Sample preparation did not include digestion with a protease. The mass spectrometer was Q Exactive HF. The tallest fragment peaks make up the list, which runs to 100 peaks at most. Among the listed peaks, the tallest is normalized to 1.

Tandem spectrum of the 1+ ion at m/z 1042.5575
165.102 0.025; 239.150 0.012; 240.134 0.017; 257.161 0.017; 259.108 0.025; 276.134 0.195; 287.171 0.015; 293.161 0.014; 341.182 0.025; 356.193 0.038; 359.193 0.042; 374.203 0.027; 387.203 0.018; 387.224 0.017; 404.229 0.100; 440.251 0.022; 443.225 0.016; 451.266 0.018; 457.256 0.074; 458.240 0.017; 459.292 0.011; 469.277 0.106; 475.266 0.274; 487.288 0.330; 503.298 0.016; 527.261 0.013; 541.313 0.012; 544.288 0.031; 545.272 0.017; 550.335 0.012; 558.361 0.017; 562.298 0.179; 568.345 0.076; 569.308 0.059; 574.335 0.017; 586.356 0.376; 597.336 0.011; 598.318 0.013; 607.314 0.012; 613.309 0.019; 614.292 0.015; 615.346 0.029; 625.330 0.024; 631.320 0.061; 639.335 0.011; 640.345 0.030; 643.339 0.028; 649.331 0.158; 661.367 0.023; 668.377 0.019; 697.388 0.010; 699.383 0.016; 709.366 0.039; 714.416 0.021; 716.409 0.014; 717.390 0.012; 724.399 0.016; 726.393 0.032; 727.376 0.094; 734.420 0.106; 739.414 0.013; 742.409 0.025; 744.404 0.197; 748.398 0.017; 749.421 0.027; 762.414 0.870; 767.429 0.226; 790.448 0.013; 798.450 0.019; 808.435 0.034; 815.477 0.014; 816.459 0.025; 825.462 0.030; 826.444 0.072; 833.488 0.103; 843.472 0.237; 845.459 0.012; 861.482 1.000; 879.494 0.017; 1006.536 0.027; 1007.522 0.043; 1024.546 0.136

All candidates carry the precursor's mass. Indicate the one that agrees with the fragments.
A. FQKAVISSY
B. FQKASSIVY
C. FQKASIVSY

B

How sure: 99%
What each peak is: 639.335 = y6; 767.429 = y7; 276.134 = b2; 404.229 = b3; 475.266 = b4; 562.298 = b5; 649.331 = b6; 762.414 = b7; 861.482 = b8; 749.421 = y7-H2O; 457.256 = b4-H2O; 458.240 = b4-NH3; 544.288 = b5-H2O; 545.272 = b5-NH3; 631.320 = b6-H2O; 744.404 = b7-H2O; 843.472 = b8-H2O; 734.420 = a7; 833.488 = a8; 1024.546 = parent-H2O; 257.161 = internal-QK; 287.171 = internal-KAS; 359.193 = internal-ASSI; 374.203 = internal-KASS; 387.224 = internal-SSIV